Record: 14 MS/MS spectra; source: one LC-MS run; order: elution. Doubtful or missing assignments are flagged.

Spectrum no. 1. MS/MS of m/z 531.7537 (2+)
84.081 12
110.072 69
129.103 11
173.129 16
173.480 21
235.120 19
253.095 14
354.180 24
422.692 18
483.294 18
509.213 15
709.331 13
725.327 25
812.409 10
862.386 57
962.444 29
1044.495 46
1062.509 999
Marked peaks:
110.07 → immonium H
173.13 → a2+
354.18 → y3+
422.69 → y7-H2O++
709.33 → b6+
725.33 → y6+
862.39 → y7+
Candidate sequences:
#1 SLHDQQPHT	90%
Modified residues: none | Formula: C44H67N15O16 | Share of listed intensity explained: 16%

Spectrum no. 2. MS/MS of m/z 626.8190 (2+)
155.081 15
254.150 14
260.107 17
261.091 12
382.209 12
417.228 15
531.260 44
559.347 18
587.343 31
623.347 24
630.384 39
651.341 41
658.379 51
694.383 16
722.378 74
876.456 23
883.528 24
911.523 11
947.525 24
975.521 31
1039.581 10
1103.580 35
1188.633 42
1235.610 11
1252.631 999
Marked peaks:
260.11 → y2-H2O+
261.09 → y2-NH3+
417.23 → b3+
531.26 → y5+
587.34 → b5-CH4SO+
623.35 → a5+
651.34 → b5+
658.38 → b6-CH4SO+
694.38 → a6+
722.38 → b6+
876.46 → b8+
911.52 → b9-CH4SO+
947.53 → a9+
975.52 → b9+
1039.58 → b10-CH4SO+
1103.58 → b10+
1252.63 → precursor+
Candidate sequences:
#1 RM[Oxidation]LPHAPGVQM	99%
Modified residues: oxidation on M2 | Formula: C53H89N17O14S2 | Share of listed intensity explained: 89%

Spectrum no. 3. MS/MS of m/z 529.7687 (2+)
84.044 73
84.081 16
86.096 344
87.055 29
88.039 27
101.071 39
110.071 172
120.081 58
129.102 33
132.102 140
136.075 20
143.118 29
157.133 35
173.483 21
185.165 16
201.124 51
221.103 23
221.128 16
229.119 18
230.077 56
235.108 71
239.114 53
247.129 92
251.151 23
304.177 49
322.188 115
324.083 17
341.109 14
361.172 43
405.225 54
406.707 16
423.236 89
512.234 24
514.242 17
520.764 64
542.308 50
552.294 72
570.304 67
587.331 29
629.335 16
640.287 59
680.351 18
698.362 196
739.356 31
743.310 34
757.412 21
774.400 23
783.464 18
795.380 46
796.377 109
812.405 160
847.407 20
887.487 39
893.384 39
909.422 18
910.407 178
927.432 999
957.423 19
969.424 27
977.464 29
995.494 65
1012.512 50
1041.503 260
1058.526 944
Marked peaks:
84.04 → immonium Q-NH3
86.10 → immonium L/I
87.06 → immonium N
88.04 → immonium D
101.07 → immonium Q
110.07 → immonium H
120.08 → immonium F
132.10 → y1+
157.13 → a2+
221.10 → int(HT-H2O)
229.12 → y2-H2O+
230.08 → int(ND)
239.11 → int(HT)
247.13 → y2+
251.15 → int(LH)
304.18 → b3-H2O+
322.19 → b3+
361.17 → y3+
405.23 → b4-H2O+
406.71 → b7++
423.24 → b4+
514.24 → int(HTFQ)
520.76 → precursor-H2O++
542.31 → a5+
552.29 → b5-H2O+
570.30 → b5+
680.35 → b6-H2O+
698.36 → b6+
795.38 → b7-NH3+
812.41 → b7+
909.42 → b8-H2O+
910.41 → b8-NH3+
927.43 → b8+
1058.53 → precursor+
Candidate sequences:
#1 ALHTFQNDI	99%
Modified residues: none | Formula: C47H71N13O15 | Share of listed intensity explained: 78%

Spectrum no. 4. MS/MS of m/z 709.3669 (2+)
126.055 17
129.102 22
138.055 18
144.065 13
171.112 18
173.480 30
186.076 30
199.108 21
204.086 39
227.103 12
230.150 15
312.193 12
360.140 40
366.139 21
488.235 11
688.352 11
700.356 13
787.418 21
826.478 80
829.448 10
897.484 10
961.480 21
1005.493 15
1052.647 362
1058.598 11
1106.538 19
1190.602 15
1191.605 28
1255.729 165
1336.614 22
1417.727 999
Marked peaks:
171.11 → a2+
199.11 → b2+
312.19 → b3+
360.14 → y3+
488.24 → y4+
688.35 → y6+
700.36 → precursor-H2O++
787.42 → y7+
829.45 → b8+
1005.49 → y9+
1058.60 → b10+
1106.54 → y10+
1417.73 → precursor+
Candidate sequences:
#1 TPLTSMVVTKPED	90%
Modified residues: none | Formula: C61H104N14O22S | Share of listed intensity explained: 57%

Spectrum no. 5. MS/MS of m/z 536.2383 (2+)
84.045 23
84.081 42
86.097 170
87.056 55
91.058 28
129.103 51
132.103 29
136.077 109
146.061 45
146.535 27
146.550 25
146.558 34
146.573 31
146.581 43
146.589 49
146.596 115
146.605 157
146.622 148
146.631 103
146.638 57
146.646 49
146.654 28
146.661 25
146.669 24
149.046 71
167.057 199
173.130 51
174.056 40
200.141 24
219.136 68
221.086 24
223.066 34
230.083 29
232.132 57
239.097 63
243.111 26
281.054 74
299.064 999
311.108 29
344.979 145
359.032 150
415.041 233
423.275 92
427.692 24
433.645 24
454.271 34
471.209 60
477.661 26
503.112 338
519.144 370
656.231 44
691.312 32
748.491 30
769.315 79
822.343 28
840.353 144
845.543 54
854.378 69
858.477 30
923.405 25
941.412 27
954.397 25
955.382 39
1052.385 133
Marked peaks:
84.05 → immonium E-H2O
86.10 → immonium L/I
87.06 → immonium N
136.08 → immonium Y
232.13 → y2+
311.11 → b2+
656.23 → b5+
769.32 → b6+
822.34 → b7-H2O+
840.35 → b7+
954.40 → b8+
Candidate sequences:
#1 YM[Oxidation]ETDLANV	90%
Modified residues: oxidation on M2 | Formula: C45H70N10O18S | Share of listed intensity explained: 14%

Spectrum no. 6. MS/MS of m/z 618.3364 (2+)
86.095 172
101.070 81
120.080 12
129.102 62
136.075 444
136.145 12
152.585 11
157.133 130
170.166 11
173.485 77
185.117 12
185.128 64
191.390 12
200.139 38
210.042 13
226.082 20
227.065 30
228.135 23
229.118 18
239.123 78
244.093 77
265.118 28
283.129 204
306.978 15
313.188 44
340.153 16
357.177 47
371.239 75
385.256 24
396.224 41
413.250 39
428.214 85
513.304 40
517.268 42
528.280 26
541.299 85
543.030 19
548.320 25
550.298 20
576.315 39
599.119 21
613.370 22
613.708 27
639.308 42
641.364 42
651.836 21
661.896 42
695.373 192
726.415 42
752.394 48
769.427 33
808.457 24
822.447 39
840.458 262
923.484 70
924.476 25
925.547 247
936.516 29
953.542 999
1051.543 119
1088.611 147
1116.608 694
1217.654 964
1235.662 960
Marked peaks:
86.10 → immonium L/I
101.07 → immonium Q
136.08 → immonium Y
157.13 → a2+
185.13 → b2+
200.14 → int(NI-CO)
228.14 → int(NI)
229.12 → int(DI)
244.09 → int(QD)
265.12 → y2-H2O+
283.13 → y2+
313.19 → b3+
357.18 → int(LQD)
396.22 → y7-NH3++
413.25 → int(IGKN)
428.21 → b4+
513.30 → a5+
517.27 → y9-H2O++
541.30 → b5+
550.30 → b10-NH3++
695.37 → y6+
726.42 → b7+
808.46 → y7+
822.45 → b8-H2O+
840.46 → b8+
923.48 → y8+
925.55 → a9+
936.52 → b9-NH3+
953.54 → b9+
1051.54 → y9+
1088.61 → a10+
1116.61 → b10+
1235.66 → precursor+
Candidate sequences:
#1 ALQDIGKNIYT	99%
Modified residues: none | Formula: C55H90N14O18 | Share of listed intensity explained: 75%

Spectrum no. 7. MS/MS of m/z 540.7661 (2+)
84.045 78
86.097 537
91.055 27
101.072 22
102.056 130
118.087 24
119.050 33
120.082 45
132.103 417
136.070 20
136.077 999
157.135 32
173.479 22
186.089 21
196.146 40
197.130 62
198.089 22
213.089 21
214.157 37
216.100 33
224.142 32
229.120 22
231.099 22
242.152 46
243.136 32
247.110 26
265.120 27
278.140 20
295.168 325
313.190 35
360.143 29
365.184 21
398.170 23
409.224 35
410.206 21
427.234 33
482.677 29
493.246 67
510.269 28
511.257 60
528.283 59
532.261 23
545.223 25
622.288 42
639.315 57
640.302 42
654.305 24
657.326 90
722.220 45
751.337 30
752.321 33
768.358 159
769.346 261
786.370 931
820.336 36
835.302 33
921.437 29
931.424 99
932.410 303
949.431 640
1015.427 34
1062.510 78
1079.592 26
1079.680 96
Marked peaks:
84.05 → immonium E-H2O
86.10 → immonium L/I
101.07 → a1+
102.06 → immonium E
132.10 → y1+
136.08 → immonium Y
186.09 → int(AN)
198.09 → int(NT-H2O)
213.09 → int(TE-H2O)
214.16 → a2+
216.10 → int(NT)
224.14 → b2-H2O+
231.10 → int(TE)
242.15 → b2+
295.17 → y2+
313.19 → b3+
360.14 → int(TEE)
409.22 → b4-H2O+
410.21 → b4-NH3+
427.23 → b4+
510.27 → b5-H2O+
511.26 → b5-NH3+
528.28 → b5+
532.26 → precursor-NH3++
639.32 → b6-H2O+
640.30 → b6-NH3+
654.31 → y5+
657.33 → b6+
768.36 → b7-H2O+
769.35 → b7-NH3+
786.37 → b7+
921.44 → a8+
931.42 → b8-H2O+
932.41 → b8-NH3+
949.43 → b8+
Candidate sequences:
#1 QLANTEEYI	99%
Modified residues: none | Formula: C47H73N11O18 | Share of listed intensity explained: 84%

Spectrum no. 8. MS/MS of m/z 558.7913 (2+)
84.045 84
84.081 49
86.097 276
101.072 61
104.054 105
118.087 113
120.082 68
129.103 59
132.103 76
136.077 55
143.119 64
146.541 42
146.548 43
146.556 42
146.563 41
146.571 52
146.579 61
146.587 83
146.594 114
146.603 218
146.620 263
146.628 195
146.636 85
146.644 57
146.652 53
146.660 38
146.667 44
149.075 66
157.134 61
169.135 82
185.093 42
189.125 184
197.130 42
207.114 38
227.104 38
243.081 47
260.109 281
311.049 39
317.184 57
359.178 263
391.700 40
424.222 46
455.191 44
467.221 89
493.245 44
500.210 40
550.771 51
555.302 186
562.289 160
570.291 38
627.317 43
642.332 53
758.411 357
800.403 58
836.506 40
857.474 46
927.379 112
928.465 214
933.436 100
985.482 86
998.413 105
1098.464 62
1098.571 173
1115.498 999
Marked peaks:
84.05 → immonium Q-NH3
86.10 → immonium L/I
101.07 → immonium Q
104.05 → immonium M
132.10 → y1+
189.13 → y2+
243.08 → b2-NH3+
260.11 → b2+
317.18 → y3+
359.18 → b3+
555.30 → b5+
562.29 → y6+
570.29 → int(PVSGTQ)
642.33 → b6+
758.41 → y8+
800.40 → b8+
857.47 → y9+
928.47 → b9+
985.48 → b10+
Candidate sequences:
#1 MQVPVSGTQGL	99%
Modified residues: none | Formula: C47H81N13O16S | Share of listed intensity explained: 38%

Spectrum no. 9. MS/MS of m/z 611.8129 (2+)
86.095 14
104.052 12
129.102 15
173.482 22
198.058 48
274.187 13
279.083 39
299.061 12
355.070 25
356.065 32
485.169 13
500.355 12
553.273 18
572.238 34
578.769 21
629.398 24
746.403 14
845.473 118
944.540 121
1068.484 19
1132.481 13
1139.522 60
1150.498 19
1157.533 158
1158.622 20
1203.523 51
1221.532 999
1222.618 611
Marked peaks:
86.10 → immonium L/I
104.05 → immonium M
274.19 → y2+
279.08 → b2+
500.36 → y4+
553.27 → b9++
629.40 → y5+
845.47 → y7+
944.54 → y8+
1222.62 → precursor+
Candidate sequences:
#1 M[Oxidation]MVSEELIRV	60%
#2 MM[Oxidation]VSEELIRV	30%
Too few site-determining ions to place the modification firmly.

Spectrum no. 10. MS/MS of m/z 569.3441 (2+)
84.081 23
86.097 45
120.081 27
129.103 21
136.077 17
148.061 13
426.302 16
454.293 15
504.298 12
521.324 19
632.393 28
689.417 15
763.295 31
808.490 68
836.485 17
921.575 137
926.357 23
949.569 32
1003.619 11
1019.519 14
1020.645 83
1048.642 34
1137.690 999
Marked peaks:
84.08 → immonium K-NH3
86.10 → immonium L/I
120.08 → immonium F
504.30 → b4+
632.39 → b5+
689.42 → b6+
808.49 → a7+
836.49 → b7+
921.58 → a8+
949.57 → b8+
1020.65 → a9+
1048.64 → b9+
1137.69 → precursor+
Candidate sequences:
#1 RLFSKGFLVA	90%
Modified residues: none | Formula: C55H88N14O12 | Share of listed intensity explained: 89%

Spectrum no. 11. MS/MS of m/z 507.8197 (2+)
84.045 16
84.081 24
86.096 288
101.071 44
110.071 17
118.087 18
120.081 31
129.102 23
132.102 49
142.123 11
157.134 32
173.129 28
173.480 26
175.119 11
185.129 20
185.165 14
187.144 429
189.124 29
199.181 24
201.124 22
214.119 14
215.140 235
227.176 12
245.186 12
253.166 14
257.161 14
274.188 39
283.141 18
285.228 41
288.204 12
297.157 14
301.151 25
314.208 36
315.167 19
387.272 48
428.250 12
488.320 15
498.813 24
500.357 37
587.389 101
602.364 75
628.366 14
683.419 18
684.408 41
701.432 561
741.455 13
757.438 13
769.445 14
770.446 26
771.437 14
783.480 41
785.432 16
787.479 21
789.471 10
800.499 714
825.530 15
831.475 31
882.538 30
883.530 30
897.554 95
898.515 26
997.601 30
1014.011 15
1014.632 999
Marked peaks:
86.10 → immonium L/I
118.09 → y1+
173.13 → int(SL-CO)
187.14 → a2+
199.18 → int(LI-CO)
201.12 → int(SL)
214.12 → int(VN)
215.14 → b2+
227.18 → int(LI)
257.16 → y2-NH3+
274.19 → y2+
283.14 → int(VNS-H2O)
297.16 → int(NSL-H2O)
301.15 → int(VNS)
314.21 → b3+
315.17 → int(NSL)
387.27 → y3+
428.25 → b4+
498.81 → precursor-H2O++
500.36 → y4+
587.39 → y5+
628.37 → b6+
683.42 → y6-H2O+
684.41 → y6-NH3+
701.43 → y6+
741.46 → b7+
783.48 → y7-NH3+
800.50 → y7+
897.55 → b8+
1014.63 → precursor+
Candidate sequences:
#1 TLVNSLIRV	99%
Modified residues: none | Formula: C45H83N13O13 | Share of listed intensity explained: 83%

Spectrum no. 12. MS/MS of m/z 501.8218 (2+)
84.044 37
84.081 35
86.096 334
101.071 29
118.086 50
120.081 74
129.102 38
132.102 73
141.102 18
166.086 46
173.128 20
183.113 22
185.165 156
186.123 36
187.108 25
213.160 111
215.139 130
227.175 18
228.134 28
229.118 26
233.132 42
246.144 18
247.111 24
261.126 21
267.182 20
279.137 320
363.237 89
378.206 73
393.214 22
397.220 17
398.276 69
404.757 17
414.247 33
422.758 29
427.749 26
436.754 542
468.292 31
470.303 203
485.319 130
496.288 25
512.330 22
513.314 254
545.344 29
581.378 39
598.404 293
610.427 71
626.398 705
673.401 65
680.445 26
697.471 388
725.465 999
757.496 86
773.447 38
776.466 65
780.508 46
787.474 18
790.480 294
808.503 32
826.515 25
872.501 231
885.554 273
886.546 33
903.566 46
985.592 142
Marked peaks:
84.04 → immonium Q-NH3
84.08 → immonium K-NH3
86.10 → immonium L/I
101.07 → immonium Q
118.09 → y1+
120.08 → immonium F
185.17 → a2+
213.16 → b2+
228.13 → y2-H2O+
229.12 → y2-NH3+
246.14 → y2+
393.21 → y3+
398.28 → b4+
610.43 → b6+
757.50 → b7+
773.45 → y7-NH3+
790.48 → y7+
885.55 → b8+
886.55 → y8-NH3+
903.57 → y8+
Candidate sequences:
#1 VLGKVIFQV	99%
Modified residues: none | Formula: C49H83N11O11 | Share of listed intensity explained: 25%

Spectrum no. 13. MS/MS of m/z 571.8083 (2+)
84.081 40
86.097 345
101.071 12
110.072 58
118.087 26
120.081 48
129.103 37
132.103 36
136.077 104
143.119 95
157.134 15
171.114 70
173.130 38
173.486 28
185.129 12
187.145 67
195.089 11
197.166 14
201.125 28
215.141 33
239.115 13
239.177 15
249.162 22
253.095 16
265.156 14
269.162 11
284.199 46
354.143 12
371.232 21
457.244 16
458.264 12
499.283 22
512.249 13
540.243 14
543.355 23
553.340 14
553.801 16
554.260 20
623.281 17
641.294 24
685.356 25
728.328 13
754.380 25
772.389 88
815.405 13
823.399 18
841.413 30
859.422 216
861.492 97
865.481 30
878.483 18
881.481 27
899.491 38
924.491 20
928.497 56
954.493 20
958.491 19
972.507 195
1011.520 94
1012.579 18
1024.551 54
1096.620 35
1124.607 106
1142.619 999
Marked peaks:
86.10 → immonium L/I
110.07 → immonium H
132.10 → y1+
143.12 → a2+
171.11 → b2+
201.13 → y2-H2O+
284.20 → b3+
354.14 → int(DHT)
371.23 → b4+
457.24 → y4+
458.26 → b5+
553.34 → b6-H2O+
554.26 → y5-H2O+
685.36 → y6+
754.38 → y7-H2O+
772.39 → y7+
841.41 → y8-H2O+
859.42 → y8+
924.49 → b9+
954.49 → y9-H2O+
972.51 → y9+
1011.52 → b10+
1142.62 → precursor+
Candidate sequences:
#1 GLLSSLDHTSI	99%
Modified residues: none | Formula: C49H83N13O18 | Share of listed intensity explained: 67%

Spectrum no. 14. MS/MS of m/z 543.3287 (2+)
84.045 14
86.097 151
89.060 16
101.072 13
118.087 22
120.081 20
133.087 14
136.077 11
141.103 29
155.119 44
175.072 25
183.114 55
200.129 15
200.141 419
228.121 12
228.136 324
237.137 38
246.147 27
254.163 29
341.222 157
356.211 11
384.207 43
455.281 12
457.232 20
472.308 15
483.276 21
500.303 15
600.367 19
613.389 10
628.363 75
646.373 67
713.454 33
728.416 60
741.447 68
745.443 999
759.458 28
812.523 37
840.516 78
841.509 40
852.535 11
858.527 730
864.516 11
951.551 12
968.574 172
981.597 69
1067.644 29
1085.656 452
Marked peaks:
84.05 → immonium Q-NH3
86.10 → immonium L/I
101.07 → immonium Q
118.09 → y1+
120.08 → immonium F
200.14 → a2+
228.14 → b2+
246.15 → y2+
254.16 → int(PR)
341.22 → b3+
500.30 → int(PRFV)
628.36 → int(PRFVQ)
713.45 → a6+
728.42 → y6-NH3+
741.45 → b6+
745.44 → y6+
812.52 → a7+
840.52 → b7+
858.53 → y7+
951.55 → b8-NH3+
968.57 → b8+
1085.66 → precursor+
Candidate sequences:
#1 NIIPRFVQV	99%
Modified residues: none | Formula: C51H84N14O12 | Share of listed intensity explained: 85%

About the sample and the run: The sample originates from Homo sapiens. HLA-I complexes from SK-N-MC/HLA-A*02:01 cells were immunoprecipitated (bb7.2 then w6/32) and acid-eluted. Peptides were fractionated on monolithic C18 RP-HPLC into pools, then analysed label-free on an Orbitrap Fusion. Experimental condition: run type: fraction series; strain: SK-N-MC expressing HLA-A*02:01; material: cells; health: Ewing sarcoma; treatment: untreated; extract: HLA class I peptides (bb7.2 immunoprecipitation); fraction: 8. No protease step here; the peptides were measured undigested. The peptides were measured on Orbitrap Fusion.